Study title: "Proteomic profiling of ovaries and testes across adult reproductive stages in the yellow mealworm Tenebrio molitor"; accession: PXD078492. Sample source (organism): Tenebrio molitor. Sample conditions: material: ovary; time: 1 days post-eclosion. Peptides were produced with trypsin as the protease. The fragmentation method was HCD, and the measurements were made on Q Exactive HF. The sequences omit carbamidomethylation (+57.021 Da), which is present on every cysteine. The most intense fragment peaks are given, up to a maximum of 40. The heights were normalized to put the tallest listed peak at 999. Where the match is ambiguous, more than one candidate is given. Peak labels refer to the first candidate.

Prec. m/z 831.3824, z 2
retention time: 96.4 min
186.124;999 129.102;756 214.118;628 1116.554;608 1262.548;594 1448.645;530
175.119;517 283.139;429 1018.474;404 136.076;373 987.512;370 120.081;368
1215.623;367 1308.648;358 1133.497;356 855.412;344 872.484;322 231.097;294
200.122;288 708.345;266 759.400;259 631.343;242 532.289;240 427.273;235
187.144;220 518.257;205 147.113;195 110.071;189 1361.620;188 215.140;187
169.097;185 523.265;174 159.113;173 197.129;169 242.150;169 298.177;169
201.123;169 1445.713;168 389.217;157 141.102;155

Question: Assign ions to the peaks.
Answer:
y1 175.119
y4 523.265
y6 708.345
y7 855.412
y8 1018.474
y9 1133.497
y10 1262.548
y11 1361.620
y12 1448.645
b2 214.118
b3-H2O 283.139
a2 186.124
imm. F 120.081
imm. Y 136.076

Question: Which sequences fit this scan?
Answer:
  NVSVEDYFNAYNAR (prob. 99%)
Likely interfering peptide: LTTEVEDLQIEVDR (2+, m/z 830.43): b2 215.140, y3 389.217, y4 518.257, y5 631.343, y6 759.400, y7 872.484, y8 987.512, y9 1116.554, y10 1215.623, y12 1445.713